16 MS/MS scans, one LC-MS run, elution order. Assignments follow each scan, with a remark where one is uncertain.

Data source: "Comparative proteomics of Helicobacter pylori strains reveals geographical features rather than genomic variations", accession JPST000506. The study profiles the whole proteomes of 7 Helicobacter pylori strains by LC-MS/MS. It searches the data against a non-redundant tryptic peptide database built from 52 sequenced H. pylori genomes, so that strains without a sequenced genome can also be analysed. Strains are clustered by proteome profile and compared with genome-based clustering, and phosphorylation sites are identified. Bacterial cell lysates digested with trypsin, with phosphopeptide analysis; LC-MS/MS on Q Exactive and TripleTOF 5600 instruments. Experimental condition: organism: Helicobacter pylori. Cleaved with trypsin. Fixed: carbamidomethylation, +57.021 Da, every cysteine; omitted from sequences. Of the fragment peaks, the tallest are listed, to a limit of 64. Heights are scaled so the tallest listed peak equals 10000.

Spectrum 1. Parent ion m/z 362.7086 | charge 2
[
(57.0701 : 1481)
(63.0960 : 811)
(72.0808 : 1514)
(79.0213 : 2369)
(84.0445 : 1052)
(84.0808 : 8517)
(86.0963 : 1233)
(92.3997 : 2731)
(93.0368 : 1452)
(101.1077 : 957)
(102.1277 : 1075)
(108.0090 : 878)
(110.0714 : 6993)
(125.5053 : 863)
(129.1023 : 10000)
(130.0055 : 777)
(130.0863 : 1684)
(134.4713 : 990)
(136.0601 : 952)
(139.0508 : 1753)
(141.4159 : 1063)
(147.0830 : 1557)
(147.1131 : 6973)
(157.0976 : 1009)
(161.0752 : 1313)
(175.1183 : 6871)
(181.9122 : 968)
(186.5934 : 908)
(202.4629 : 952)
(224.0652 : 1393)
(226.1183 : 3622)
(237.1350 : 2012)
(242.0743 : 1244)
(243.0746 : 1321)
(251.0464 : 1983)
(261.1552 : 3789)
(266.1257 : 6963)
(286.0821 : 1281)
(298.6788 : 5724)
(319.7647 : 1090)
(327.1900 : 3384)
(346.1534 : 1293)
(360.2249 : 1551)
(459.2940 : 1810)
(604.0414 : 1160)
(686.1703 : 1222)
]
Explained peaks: 129.1023 is y1-H2O, 84.0808 is imm. K-NH3, 110.0714 is imm. H, 147.1131 is y1, 266.1257 is b3, 298.6788 is y5 2+, 261.1552 is y2, 327.1900 is y6 2+, 459.2940 is y4, 130.0863 is y1-NH3, 360.2249 is y3, 72.0808 is imm. V, 101.1077 is imm. K
Top candidate: AGHVVNK (highly likely)
Precursor mass error: -0.2 ppm; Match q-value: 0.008

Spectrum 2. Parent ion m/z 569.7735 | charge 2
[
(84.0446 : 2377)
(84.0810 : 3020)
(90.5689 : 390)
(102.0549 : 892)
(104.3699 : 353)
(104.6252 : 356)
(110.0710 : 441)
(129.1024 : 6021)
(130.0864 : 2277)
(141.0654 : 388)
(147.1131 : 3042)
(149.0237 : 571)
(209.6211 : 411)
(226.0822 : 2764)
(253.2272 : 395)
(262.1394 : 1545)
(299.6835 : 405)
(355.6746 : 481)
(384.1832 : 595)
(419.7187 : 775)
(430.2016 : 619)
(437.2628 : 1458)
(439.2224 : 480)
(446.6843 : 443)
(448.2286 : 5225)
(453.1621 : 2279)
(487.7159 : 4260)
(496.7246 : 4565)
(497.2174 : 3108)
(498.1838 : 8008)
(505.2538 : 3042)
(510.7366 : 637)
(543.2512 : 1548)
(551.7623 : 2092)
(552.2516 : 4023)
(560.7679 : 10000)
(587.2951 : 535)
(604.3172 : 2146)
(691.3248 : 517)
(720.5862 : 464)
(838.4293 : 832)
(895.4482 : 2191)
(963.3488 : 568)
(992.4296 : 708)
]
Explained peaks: 560.7679 is precursor-H2O 2+, 129.1024 is y1-H2O, 448.2286 is y7 2+, 496.7246 is b8 2+, 487.7159 is b8-H2O 2+, 147.1131 is y1, 505.2538 is y8 2+, 84.0810 is imm. K-NH3, 226.0822 is b2-H2O, 84.0446 is imm. E-H2O, 130.0864 is y1-NH3, 895.4482 is y7, 604.3172 is y4, 262.1394 is y2, 102.0549 is a1, 838.4293 is y6, 419.7187 is y6 2+, 992.4296 is b8, 430.2016 is y3-H2O, 587.2951 is y4-NH3, 691.3248 is b6, 439.2224 is y7-H2O 2+, 110.0710 is imm. H
Top candidate: ENGPHRWDK (highly likely)
Precursor mass error: +0.8 ppm; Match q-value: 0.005

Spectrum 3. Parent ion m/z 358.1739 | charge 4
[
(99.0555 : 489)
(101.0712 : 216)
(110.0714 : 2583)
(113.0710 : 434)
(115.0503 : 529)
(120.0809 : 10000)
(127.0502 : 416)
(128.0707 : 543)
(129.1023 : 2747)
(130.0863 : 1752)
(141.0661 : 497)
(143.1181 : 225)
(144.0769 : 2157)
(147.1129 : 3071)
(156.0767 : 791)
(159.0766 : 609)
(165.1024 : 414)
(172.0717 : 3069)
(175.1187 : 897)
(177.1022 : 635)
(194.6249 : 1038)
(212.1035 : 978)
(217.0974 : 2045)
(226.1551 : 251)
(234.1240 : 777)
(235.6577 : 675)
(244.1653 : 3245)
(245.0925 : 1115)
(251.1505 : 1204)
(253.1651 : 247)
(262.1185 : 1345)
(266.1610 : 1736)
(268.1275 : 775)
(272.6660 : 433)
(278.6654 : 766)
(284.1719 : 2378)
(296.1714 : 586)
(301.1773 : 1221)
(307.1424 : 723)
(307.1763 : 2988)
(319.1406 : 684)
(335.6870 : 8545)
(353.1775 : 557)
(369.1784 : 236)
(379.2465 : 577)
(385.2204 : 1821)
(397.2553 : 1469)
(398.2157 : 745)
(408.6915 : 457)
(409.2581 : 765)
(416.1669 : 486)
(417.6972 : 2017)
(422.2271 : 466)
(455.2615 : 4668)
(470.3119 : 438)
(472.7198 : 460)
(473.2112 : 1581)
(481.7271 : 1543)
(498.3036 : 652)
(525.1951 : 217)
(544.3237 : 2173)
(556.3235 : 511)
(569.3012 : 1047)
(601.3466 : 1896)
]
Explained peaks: nothing assigned
Top candidate: no reliable match

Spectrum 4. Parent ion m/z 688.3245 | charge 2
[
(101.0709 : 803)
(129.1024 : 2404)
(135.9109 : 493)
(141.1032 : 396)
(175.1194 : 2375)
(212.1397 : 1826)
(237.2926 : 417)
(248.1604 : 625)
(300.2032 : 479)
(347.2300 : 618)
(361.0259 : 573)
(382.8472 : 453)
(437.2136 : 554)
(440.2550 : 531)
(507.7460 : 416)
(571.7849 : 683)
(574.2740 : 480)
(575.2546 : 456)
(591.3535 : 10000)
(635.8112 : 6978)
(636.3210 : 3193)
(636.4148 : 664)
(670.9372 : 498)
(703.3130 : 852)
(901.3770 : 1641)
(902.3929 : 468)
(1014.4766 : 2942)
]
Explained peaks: nothing assigned
Top candidate: unassigned

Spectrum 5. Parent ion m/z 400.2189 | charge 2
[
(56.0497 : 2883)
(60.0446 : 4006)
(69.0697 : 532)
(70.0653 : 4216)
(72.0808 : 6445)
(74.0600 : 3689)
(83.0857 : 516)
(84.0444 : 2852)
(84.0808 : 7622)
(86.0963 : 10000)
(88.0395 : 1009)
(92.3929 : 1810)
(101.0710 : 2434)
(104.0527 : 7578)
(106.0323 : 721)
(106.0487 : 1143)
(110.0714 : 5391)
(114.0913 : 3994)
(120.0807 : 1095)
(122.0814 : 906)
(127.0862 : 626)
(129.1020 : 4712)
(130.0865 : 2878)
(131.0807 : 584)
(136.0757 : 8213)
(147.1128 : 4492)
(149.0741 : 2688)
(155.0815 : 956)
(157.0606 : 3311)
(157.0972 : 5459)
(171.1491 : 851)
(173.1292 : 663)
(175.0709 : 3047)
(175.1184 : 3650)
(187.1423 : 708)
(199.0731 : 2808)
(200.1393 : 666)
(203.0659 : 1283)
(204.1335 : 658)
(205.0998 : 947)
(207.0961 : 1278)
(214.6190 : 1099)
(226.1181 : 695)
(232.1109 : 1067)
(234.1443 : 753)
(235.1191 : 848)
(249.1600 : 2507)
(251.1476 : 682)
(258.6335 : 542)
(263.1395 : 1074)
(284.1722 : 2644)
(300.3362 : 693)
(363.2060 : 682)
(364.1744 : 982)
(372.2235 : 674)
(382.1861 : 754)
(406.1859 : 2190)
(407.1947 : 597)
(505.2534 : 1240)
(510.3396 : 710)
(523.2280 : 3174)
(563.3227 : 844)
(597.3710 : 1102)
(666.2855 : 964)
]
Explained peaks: 86.0963 is imm. L/I, 84.0808 is imm. K-NH3, 110.0714 is imm. H, 129.1020 is y1-H2O, 147.1128 is y1, 60.0446 is a1, 175.0709 is a2, 130.0865 is y1-NH3, 284.1722 is y2, 203.0659 is b2, 597.3710 is y5, 88.0395 is imm. D, 510.3396 is y4
Top candidate: SDSLLHK (about even)

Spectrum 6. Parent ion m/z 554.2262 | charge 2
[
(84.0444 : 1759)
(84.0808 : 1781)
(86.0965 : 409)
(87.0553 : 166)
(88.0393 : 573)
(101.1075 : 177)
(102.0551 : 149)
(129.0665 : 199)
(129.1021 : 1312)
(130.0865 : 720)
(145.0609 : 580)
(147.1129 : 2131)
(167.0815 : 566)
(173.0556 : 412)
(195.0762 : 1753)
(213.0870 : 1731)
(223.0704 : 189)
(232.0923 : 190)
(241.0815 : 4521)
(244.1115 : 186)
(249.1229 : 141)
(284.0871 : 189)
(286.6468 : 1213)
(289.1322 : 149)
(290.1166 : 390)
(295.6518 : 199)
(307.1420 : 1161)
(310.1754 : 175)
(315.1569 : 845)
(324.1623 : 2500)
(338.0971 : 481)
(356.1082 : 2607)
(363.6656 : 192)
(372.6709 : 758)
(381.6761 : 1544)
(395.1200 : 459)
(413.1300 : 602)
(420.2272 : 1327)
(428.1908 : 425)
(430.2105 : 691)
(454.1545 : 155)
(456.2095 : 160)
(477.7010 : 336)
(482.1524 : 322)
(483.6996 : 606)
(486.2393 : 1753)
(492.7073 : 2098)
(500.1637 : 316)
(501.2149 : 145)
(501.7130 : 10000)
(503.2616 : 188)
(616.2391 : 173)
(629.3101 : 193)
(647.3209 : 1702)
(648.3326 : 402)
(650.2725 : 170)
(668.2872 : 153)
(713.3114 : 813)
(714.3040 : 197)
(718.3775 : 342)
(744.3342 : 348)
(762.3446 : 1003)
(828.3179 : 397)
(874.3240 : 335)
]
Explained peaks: 241.0815 is b2, 356.1082 is b3, 147.1129 is y1, 84.0808 is imm. K-NH3, 84.0444 is a1, 213.0870 is a2, 420.2272 is y3, 129.1021 is y1-H2O, 307.1420 is y2, 130.0865 is y1-NH3, 88.0393 is imm. D, 338.0971 is b3-H2O, 86.0965 is imm. L/I, 290.1166 is y2-NH3, 223.0704 is b2-H2O, 101.1075 is imm. K, 87.0553 is imm. N, 102.0551 is imm. E, 289.1322 is y2-H2O
Top candidate: (pyro)-QEDNSMLCK (more likely than not)

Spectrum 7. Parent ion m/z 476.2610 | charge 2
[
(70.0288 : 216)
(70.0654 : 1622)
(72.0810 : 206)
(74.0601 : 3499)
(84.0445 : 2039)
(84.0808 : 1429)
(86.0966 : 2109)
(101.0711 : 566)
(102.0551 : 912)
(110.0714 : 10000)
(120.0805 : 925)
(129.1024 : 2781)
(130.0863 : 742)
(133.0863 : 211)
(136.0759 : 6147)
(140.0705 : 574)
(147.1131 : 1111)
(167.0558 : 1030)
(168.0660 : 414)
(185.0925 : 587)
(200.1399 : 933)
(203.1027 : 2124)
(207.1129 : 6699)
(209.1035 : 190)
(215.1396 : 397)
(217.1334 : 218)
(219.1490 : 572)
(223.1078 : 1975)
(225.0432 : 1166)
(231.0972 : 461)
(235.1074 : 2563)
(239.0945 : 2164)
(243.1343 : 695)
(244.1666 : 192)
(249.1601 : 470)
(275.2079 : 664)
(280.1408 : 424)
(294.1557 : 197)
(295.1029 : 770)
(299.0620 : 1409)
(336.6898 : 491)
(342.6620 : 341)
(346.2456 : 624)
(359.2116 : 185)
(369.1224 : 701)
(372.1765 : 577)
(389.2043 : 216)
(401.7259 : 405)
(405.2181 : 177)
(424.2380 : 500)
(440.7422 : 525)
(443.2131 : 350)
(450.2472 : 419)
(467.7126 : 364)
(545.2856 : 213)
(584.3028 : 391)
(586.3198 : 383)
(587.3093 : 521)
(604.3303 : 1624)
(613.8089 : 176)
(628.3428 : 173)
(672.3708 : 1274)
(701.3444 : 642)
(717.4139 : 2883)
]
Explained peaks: 207.1129 is a2, 136.0759 is imm. Y, 717.4139 is y6, 129.1024 is y1-H2O, 235.1074 is b2, 86.0966 is imm. L/I, 84.0445 is imm. E-H2O, 604.3303 is y5, 84.0808 is imm. K-NH3, 147.1131 is y1, 102.0551 is imm. E, 130.0863 is y1-NH3, 275.2079 is y2, 346.2456 is y3, 372.1765 is int. LEE, 440.7422 is y7 2+, 587.3093 is y5-NH3, 586.3198 is y5-H2O, 443.2131 is int. LEEA, 294.1557 is y5-NH3 2+, 359.2116 is y6 2+
Top candidate: AYLEEAKK (highly likely)
Precursor mass error: +0.2 ppm; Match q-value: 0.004

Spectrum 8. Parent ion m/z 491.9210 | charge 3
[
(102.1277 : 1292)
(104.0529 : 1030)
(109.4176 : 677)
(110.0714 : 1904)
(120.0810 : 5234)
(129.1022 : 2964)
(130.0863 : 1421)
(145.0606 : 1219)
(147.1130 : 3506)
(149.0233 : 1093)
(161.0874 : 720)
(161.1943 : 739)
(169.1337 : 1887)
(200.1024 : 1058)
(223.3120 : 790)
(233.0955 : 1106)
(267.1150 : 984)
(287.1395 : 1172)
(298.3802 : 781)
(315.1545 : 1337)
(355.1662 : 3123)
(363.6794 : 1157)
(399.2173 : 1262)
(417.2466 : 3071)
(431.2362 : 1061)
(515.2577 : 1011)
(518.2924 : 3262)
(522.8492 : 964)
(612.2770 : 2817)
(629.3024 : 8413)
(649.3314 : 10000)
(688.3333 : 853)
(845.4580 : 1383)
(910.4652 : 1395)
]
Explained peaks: 649.3314 is y6, 629.3024 is b6, 147.1130 is y1, 518.2924 is y5, 355.1662 is b7-NH3 2+, 417.2466 is y4, 129.1022 is y1-H2O, 612.2770 is b6-NH3, 130.0863 is y1-NH3, 845.4580 is y8, 315.1545 is b6 2+, 363.6794 is b7 2+, 233.0955 is int. MT, 200.1024 is int. AQ, 104.0529 is imm. M, 515.2577 is b5
Top candidate: NGTNKNPVMTAQAK (almost certain)
Precursor mass error: +0.4 ppm; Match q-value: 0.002

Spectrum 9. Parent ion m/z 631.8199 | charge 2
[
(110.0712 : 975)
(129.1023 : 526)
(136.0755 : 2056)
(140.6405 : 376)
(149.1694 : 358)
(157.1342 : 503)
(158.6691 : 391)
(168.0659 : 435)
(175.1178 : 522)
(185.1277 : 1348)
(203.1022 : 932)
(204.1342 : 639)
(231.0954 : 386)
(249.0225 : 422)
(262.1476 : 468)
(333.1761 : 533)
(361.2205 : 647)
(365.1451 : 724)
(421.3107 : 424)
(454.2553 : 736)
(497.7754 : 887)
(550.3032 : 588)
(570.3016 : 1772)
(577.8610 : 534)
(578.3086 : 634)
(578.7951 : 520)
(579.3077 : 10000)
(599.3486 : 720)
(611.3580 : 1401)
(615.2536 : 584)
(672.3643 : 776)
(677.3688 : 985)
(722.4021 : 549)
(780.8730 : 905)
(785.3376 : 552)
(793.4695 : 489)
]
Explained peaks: nothing assigned
Top candidate: not identified

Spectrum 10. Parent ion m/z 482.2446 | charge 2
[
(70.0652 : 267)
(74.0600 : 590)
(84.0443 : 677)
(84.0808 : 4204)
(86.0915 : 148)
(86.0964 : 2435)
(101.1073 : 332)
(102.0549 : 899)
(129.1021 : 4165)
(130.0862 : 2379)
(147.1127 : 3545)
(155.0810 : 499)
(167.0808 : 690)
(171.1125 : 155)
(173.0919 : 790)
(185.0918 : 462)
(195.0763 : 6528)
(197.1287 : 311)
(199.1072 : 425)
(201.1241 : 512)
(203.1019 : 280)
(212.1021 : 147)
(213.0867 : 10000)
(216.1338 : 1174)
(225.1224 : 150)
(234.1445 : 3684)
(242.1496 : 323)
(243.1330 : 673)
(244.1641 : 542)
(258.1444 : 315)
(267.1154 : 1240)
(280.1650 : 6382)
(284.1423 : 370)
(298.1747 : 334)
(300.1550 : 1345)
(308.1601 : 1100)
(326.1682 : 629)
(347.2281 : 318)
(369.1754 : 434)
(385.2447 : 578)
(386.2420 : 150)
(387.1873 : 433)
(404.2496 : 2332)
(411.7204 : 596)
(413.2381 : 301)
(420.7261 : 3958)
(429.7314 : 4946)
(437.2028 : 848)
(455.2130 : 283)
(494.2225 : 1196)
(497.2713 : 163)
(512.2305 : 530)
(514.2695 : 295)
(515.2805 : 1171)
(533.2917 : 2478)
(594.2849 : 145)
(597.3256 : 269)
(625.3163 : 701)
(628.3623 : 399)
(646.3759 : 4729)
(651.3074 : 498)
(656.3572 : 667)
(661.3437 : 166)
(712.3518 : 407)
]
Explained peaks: nothing assigned
Top candidate: unassigned

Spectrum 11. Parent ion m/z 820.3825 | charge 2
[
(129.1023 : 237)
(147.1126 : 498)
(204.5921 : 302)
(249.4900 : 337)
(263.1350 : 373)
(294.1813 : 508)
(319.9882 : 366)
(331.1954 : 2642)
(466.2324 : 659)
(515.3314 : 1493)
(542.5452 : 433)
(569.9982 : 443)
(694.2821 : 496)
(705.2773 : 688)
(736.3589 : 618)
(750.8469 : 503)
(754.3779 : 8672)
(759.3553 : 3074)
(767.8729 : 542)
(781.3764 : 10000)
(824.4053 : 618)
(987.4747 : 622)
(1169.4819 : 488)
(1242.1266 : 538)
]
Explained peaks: nothing assigned
Top candidate: none found

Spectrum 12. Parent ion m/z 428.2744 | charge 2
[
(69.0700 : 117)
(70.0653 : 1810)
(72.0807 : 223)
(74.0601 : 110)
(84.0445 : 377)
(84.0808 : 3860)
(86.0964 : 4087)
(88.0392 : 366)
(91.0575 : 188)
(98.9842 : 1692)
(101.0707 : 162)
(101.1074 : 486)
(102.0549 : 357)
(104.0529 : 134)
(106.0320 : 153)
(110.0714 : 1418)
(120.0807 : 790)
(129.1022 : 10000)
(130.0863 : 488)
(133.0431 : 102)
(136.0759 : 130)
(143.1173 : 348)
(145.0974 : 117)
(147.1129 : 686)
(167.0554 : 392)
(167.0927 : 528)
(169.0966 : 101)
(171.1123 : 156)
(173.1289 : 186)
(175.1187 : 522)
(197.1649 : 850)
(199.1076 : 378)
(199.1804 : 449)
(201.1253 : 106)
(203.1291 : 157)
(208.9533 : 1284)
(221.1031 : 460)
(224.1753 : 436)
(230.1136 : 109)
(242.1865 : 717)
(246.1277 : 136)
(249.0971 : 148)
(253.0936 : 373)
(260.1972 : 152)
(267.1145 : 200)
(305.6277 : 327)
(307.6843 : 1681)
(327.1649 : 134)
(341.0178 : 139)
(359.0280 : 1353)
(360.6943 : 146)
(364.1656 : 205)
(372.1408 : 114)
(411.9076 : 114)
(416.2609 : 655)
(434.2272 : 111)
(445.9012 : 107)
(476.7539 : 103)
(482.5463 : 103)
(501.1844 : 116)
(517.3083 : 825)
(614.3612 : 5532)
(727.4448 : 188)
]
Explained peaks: 614.3612 is y6, 86.0964 is imm. L/I, 84.0808 is imm. K-NH3, 70.0653 is imm. P, 307.6843 is y6 2+, 517.3083 is y5, 242.1865 is b2, 416.2609 is y4, 175.1187 is y1, 101.1074 is a1, 224.1753 is b2-H2O, 727.4448 is y7, 327.1649 is int. PTGA, 74.0601 is imm. T, 230.1136 is int. TGA
Top candidate: KIPTGAIR (highly likely)
Precursor mass error: +0.5 ppm; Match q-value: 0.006

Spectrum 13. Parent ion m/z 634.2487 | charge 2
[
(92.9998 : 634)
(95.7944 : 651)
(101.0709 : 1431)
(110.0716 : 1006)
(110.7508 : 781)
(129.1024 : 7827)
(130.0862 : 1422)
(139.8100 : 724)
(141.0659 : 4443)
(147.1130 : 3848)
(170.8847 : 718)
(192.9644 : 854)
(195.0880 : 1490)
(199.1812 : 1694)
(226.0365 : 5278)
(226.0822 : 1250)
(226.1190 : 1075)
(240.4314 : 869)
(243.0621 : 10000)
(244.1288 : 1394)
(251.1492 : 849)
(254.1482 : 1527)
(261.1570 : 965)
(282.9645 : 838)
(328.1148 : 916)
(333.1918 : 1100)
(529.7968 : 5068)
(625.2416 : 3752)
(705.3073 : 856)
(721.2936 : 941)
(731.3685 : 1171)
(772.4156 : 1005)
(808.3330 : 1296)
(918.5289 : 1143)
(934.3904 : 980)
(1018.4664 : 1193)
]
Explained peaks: nothing assigned
Top candidate: not identified

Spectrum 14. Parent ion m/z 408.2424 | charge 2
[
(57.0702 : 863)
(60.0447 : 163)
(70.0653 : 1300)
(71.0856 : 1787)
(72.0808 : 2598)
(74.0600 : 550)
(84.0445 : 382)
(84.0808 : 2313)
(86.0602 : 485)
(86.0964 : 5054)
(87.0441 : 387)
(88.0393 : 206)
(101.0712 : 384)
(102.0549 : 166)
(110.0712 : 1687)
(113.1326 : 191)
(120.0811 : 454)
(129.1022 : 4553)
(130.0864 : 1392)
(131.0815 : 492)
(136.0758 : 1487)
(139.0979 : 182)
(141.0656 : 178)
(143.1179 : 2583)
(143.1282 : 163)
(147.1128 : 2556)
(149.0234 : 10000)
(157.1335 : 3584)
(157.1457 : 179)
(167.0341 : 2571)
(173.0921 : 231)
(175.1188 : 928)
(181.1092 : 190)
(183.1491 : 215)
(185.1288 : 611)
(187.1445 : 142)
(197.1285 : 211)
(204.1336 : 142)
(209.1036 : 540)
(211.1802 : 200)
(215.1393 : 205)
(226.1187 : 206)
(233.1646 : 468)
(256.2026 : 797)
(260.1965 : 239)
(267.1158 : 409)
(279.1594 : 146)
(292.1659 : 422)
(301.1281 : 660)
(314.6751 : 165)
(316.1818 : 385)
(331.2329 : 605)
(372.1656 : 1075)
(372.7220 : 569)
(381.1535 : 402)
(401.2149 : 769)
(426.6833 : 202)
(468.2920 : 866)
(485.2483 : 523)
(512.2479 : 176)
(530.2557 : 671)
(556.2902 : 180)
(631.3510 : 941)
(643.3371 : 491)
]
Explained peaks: 86.0964 is imm. L/I, 129.1022 is y1-H2O, 157.1335 is a2, 147.1128 is y1, 84.0808 is imm. K-NH3, 110.0712 is imm. H, 136.0758 is imm. Y, 130.0864 is y1-NH3, 372.1656 is int. YHA, 631.3510 is y5, 468.2920 is y4, 185.1288 is b2, 331.2329 is y3, 372.7220 is y6 2+, 485.2483 is b4, 316.1818 is y5 2+, 260.1965 is y2, 556.2902 is b5
Top candidate: ALYHALK (highly likely)
Precursor mass error: +0.2 ppm; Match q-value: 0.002

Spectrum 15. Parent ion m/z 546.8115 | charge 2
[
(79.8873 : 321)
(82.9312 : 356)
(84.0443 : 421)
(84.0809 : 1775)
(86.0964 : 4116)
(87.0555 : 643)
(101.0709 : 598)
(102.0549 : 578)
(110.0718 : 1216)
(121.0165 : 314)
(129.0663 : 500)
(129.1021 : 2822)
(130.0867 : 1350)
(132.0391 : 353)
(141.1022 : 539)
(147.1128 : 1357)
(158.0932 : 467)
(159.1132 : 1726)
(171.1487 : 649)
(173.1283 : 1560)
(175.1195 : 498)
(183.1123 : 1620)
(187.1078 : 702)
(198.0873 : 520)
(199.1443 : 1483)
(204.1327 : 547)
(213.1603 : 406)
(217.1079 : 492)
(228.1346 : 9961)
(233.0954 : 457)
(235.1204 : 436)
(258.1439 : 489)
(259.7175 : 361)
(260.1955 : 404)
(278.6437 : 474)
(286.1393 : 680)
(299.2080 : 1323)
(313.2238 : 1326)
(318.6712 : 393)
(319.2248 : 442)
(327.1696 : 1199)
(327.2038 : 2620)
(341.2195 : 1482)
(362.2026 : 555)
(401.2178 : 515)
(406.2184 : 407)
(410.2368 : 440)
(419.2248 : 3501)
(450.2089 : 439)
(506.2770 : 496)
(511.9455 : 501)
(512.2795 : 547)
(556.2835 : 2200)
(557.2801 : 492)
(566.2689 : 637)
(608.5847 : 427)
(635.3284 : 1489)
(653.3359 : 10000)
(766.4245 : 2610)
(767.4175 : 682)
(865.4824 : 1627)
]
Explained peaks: 228.1346 is b2, 129.1021 is y1-H2O, 327.2038 is b3, 766.4245 is y6, 84.0809 is imm. K-NH3, 865.4824 is y7, 147.1128 is y1, 130.0867 is y1-NH3, 299.2080 is a3, 187.1078 is y2-NH3, 101.0709 is imm. Q, 204.1327 is y2, 84.0443 is imm. Q-NH3
Top candidate: VQVRDYKGK (less likely)

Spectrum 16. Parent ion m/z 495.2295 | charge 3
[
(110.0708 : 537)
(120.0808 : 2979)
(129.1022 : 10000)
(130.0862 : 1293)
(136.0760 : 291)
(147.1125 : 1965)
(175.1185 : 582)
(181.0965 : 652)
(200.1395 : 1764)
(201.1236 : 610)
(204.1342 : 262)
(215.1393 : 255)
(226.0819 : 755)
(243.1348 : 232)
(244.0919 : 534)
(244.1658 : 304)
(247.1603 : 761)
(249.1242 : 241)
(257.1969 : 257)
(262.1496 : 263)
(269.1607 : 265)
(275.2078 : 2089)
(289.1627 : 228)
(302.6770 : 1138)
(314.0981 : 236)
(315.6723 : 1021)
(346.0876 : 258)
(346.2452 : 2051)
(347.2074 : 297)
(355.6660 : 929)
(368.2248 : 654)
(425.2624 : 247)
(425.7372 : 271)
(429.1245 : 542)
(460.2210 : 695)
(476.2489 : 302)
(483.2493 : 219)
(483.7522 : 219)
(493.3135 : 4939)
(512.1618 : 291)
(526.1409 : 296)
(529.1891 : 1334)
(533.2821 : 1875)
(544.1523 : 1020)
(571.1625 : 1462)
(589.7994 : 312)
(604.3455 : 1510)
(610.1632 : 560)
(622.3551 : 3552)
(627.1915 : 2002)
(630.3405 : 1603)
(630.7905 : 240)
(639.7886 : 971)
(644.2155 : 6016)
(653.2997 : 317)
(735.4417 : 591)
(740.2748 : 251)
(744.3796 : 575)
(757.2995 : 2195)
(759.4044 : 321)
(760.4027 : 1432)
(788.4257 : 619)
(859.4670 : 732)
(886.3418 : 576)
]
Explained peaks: 129.1022 is y1-H2O, 493.3135 is y4, 622.3551 is y5, 120.0808 is imm. F, 275.2078 is y2, 346.2452 is y3, 147.1125 is y1, 604.3455 is y5-H2O, 130.0862 is y1-NH3, 302.6770 is y5-H2O 2+, 247.1603 is y4 2+, 476.2489 is int. EFAK, 347.2074 is int. FAK, 257.1969 is y2-H2O
Top candidate: (ac)-M(ox)QLDNDSEFAKK (more likely than not)